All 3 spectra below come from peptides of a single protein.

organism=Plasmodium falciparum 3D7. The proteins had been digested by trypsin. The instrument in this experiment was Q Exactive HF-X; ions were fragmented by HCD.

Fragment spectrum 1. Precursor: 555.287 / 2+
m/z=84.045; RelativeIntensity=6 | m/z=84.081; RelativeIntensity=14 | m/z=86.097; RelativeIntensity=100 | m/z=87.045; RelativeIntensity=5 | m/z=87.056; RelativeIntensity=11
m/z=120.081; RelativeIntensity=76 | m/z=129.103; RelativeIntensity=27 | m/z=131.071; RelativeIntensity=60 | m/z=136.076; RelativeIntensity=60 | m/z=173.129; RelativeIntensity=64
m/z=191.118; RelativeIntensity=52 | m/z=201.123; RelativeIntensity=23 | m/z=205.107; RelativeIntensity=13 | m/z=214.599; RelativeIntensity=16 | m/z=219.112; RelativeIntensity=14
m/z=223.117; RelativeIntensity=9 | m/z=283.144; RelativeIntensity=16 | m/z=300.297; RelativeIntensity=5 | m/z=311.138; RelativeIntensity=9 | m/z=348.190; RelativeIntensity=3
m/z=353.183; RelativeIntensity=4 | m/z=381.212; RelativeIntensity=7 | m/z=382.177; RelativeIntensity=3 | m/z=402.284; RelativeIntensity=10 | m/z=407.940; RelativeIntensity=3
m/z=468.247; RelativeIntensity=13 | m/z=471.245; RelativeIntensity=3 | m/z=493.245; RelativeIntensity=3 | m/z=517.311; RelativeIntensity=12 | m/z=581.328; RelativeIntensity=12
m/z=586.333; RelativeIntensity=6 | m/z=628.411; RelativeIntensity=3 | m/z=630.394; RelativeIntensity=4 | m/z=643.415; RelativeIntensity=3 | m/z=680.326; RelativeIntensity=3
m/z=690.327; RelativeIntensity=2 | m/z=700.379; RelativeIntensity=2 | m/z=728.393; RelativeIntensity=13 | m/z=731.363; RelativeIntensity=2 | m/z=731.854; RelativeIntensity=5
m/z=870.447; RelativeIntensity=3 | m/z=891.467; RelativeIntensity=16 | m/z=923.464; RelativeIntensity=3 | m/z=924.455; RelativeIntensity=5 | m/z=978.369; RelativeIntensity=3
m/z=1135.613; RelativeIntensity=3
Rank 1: AFYFISYAK [99%]
Labelled peaks: L/I immonium = 86.097 | F immonium = 120.081 | Y immonium = 136.076 | a2 = 191.118 | y1-H2O = 129.103 | y2-NH3 = 201.123 | y7 = 891.467 | int(FY-CO) = 283.144 | b2 = 219.112 | K-NH3 immonium = 84.081 | y4 = 468.247 | y6 = 728.393 | y5 = 581.328 | int(FY) = 311.138 | y3 = 381.212 | int(FIS) = 348.190 | b3 = 382.177

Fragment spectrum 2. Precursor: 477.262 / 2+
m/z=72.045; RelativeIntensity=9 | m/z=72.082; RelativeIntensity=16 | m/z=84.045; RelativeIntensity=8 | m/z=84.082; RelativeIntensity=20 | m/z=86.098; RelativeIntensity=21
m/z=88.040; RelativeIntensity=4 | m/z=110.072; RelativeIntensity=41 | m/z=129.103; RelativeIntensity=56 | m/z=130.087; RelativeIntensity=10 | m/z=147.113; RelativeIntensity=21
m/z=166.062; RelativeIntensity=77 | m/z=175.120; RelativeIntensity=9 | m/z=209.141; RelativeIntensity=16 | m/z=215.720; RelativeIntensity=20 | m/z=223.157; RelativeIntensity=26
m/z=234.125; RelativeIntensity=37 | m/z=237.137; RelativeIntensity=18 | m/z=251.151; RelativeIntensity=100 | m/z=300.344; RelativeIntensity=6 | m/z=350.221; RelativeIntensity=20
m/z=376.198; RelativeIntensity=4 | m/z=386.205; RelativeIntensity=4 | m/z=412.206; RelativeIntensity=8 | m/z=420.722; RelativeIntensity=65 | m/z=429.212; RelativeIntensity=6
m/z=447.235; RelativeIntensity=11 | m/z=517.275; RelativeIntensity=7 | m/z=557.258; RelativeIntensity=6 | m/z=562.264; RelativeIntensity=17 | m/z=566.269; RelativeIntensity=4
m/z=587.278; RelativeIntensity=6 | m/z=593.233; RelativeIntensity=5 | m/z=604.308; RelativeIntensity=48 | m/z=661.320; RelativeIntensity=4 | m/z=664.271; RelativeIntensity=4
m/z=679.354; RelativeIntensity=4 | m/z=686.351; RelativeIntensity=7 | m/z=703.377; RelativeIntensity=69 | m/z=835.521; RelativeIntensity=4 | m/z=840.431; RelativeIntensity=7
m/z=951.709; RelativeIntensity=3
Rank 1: IHVSNQQK [99%]
Labelled peaks: b2 = 251.151 | y6 = 703.377 | y7++ = 420.722 | y1-H2O = 129.103 | y5 = 604.308 | H immonium = 110.072 | a2 = 223.157 | L/I immonium = 86.098 | y1 = 147.113 | K-NH3 immonium = 84.082 | b3 = 350.221 | int(HV) = 237.137 | int(HV-CO) = 209.141 | V immonium = 72.082 | y1-NH3 = 130.087 | y7-NH3++ = 412.206 | Q-NH3 immonium = 84.045 | y4 = 517.275 | y6-NH3 = 686.351 | y7 = 840.431 | y5-NH3 = 587.278 | int(VSNQ) = 429.212 | b6 = 679.354 | y3-NH3 = 386.205

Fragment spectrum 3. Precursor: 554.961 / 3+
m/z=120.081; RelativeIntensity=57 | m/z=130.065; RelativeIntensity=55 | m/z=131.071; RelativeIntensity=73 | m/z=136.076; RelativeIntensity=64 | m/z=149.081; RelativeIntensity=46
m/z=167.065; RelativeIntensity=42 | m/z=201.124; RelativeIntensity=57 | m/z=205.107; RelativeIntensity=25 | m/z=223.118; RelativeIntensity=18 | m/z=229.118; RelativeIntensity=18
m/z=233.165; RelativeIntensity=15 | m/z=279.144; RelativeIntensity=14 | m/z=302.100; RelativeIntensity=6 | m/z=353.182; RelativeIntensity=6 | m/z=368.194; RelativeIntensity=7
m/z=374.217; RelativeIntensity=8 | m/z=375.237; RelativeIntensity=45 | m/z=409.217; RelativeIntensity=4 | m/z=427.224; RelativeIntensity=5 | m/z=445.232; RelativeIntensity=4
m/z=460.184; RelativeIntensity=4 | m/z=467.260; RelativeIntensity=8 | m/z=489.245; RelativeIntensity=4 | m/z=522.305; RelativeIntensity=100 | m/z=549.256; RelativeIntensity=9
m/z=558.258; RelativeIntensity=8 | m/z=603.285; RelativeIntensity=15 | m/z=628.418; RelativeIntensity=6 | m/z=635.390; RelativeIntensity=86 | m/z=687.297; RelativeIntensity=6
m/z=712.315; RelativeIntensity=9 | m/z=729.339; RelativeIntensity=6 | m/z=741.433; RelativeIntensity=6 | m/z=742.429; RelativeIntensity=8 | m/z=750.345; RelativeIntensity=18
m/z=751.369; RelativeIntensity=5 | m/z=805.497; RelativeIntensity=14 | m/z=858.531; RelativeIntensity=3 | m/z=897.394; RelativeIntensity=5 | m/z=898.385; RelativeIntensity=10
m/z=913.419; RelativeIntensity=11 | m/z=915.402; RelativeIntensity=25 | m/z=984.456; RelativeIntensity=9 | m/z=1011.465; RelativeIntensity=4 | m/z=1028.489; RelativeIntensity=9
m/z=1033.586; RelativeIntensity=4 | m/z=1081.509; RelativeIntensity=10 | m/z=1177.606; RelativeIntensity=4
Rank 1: DLEKNEEGILFVTR [99%]
Labelled peaks: y4 = 522.305 | y5 = 635.390 | F immonium = 120.081 | a2 = 201.124 | y3 = 375.237 | b8 = 915.402 | b2 = 229.118 | y7 = 805.497 | b8-NH3 = 898.385 | b6-NH3 = 712.315 | b9 = 1028.489 | b6 = 729.339 | b8-H2O = 897.394 | y10 = 1177.606 | b9-NH3 = 1011.465
Likely co-fragmented peptide: NAVVTVPAYFNDAQR (3+), giving y3 = 374.217 | y5 = 603.285 | y7 = 913.419 | y8 = 984.456 | y9 = 1081.509

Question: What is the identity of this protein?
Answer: Eukaryotic translation initiation factor 3 subunit L (PF3D7_0612100, C6KSW5).

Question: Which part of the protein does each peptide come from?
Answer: DLEKNEEGILFVTR (166-179), IHVSNQQK (310-317), AFYFISYAK (428-436).

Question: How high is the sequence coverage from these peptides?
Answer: The sequence coverage is 31 of 656 residues, equal to 5%.